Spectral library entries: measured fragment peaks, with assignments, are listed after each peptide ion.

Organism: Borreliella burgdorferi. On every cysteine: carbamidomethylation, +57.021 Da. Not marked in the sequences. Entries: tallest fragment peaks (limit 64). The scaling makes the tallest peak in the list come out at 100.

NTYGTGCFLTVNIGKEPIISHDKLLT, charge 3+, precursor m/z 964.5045
129.066 12
129.103 15
136.076 100 immonium Y
143.082 28
171.077 33
178.211 13
186.124 11 internal GK
188.103 74 a2+
198.088 41 b2-H2O+
216.098 80 b2+
237.124 24
315.167 13 internal TVN
333.157 12
334.141 12
361.152 29 b3-H2O+
365.129 11 internal GCF
379.163 18 b3+
428.252 10 internal LTVN
468.222 12 internal SHDK
474.331 14 y4+
581.307 20
666.393 9
694.391 24
726.419 17 y6+
791.443 13
807.476 13
813.450 26 y7+
818.389 10
880.514 11
886.517 12
904.527 13
926.535 15 y8+
939.542 10 y17++
940.043 16 y17++ M+1
996.586 18
1017.612 27
1085.067 13
1105.607 10
1119.116 15
1132.606 10
1136.671 63 y10+
1169.640 12 y21-NH3++
1178.144 11 y21++
1178.645 24 y21++ M+1
1198.151 26
1200.676 9
1218.684 13
1229.169 18
1248.680 15 y11-NH3+
1257.179 24 y23++
1257.680 48 y23++ M+1
1265.712 17 y11+
1331.769 24
1338.710 10 y24++
1339.211 21 y24++ M+1
1450.830 44 y13+
1558.897 10
1559.900 12
1563.910 10 y14+
1564.916 12 y14+ M+1
1677.957 26 y15+
1678.960 31 y15+ M+1
1778.025 12
1878.073 14 y17+
Probability: 99%

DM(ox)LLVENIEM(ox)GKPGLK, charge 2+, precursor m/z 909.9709
129.102 7 y1-H2O+
147.113 4 y1+
171.077 4
182.045 17
199.071 4 b2-CH4SO+
199.181 3 internal LL-CO
227.175 5 internal LL
246.043 10
263.070 92 b2+
268.166 4 internal PGL
312.156 14 b3-CH4SO+
317.219 4 y3+
333.159 7 internal M(ox)GK
348.159 6 a3+
358.143 4 b3-H2O+
376.154 100 b3+
414.272 53 y4+
425.240 8 b4-CH4SO+
444.192 3
461.244 9 a4+
489.239 31 b4+
524.308 5 b5-CH4SO+
542.367 5 y5+
560.312 3 a5+
588.307 8 b5+
599.389 9 y6+
665.858 3 y12++
682.425 6 y7-CH4SO+
722.399 3 y13++
746.425 8 y7+
746.875 3
778.942 3 y14++
811.468 10 y8-CH4SO+
846.476 4
875.466 18 y8+
877.973 7 prec-CH4SO++
878.475 13 prec-CH4SO++ M+1
880.479 3 b8-CH4SO+
917.443 3
924.553 5 y9-CH4SO+
944.477 5 b8+
988.551 10 y9+
1037.503 4
1038.596 14 y10-CH4SO+
1102.594 20 y10+
1124.534 11
1149.624 4
1150.622 4
1167.637 31 y11-CH4SO+
1213.624 5 y11-H2O+
1214.620 7 y11-NH3+
1231.637 43 y11+
1237.621 3
1250.681 3
1266.706 29 y12-CH4SO+
1313.689 4 y12-NH3+
1324.651 5
1330.704 37 y12+
1379.790 12 y13-CH4SO+
1443.789 13 y13+
1492.738 6
1493.876 3
1556.869 4 y14+
1557.873 5 y14+ M+1
Probability: 99%

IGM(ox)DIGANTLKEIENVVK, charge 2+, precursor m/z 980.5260
110.071 8
129.102 18 y1-H2O+
130.086 7 y1-NH3+
147.113 20 y1+
171.113 7 b2+
244.166 8
246.181 32 y2+
263.070 10 internal M(ox)D
318.149 11 b3+
320.092 26 internal GM(ox)D
345.250 7 y3+
369.178 17 b4-CH4SO+
405.181 11 a4+
415.165 6 b4-H2O+
433.176 58 b4+
454.267 9
459.293 18 y4+
482.262 10 b5-CH4SO+
518.265 30 a5+
546.260 13 b5+
561.235 7
588.336 15 y5+
701.421 14 y6+
707.899 9 y13++
708.402 10 y13++ M+1
713.384 8
714.384 9
764.442 23 y14++
808.405 12 b15++
808.907 14 b15++ M+1
813.450 9
822.458 7
827.465 8
828.454 7
830.464 24 y7+
857.942 8 b16++
863.475 6
891.985 10 y17-CH4SO++
923.985 14 y17++
940.021 18
948.528 92 prec-CH4SO++
956.506 7
958.558 30 y8+
971.521 9 prec-H2O++
972.019 14 prec-NH3++
1070.549 8
1071.643 17 y9+
1152.596 6
1169.619 14
1172.691 20 y10+
1195.636 6 b12-CH4SO+
1259.633 11 b12+
1268.689 11
1269.699 11 y11-NH3+
1286.733 33 y11+
1357.770 18 y12+
1372.716 7 b13+
1397.767 18 y13-NH3+
1414.792 100 y13+
1501.762 6 b14+
1527.878 12 y14+
1642.905 10 y15+
1643.907 11 y15+ M+1
1651.875 6
Probability: 99%